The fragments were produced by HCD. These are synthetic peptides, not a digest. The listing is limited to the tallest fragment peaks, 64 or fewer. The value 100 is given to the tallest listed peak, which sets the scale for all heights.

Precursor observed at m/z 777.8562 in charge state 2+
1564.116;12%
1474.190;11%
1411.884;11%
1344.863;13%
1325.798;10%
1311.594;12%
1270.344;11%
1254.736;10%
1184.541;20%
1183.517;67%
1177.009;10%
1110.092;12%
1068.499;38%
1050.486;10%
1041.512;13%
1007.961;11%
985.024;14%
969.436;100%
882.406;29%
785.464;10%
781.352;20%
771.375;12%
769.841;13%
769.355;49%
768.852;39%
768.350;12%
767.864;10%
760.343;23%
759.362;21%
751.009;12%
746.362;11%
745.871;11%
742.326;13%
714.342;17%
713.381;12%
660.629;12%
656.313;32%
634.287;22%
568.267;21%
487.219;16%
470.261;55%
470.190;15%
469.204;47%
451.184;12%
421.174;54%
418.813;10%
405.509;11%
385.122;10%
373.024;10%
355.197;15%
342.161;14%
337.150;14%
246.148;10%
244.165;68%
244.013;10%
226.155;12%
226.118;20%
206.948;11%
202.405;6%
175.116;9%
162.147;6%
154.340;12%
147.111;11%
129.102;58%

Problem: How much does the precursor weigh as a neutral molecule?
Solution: 1553.698 Da, from (m/z − 1.00728) × 2.

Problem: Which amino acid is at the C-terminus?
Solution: K, lysine.

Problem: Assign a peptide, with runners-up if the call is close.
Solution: ENKDVSTFTC(+57.02)EPK
Est. probability: 0.99

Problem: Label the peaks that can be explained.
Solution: {"969.436": "y8", "244.165": "y2", "1183.517": "y10", "129.102": "y1-H2O", "769.355": "p-NH3 2+", "469.204": "b4-H2O", "768.852": "p-H2O 2+", "1068.499": "y9", "656.313": "y11 2+", "882.406": "y7", "634.287": "y5", "568.267": "b5-H2O", "781.352": "y6", "487.219": "b4", "470.190": "b4-NH3", "355.197": "y3-H2O", "226.155": "y2-H2O", "147.111": "y1", "1050.486": "y9-H2O"}

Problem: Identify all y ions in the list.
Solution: y1, y2, y5, y6, y7, y8, y9, y10 and y11.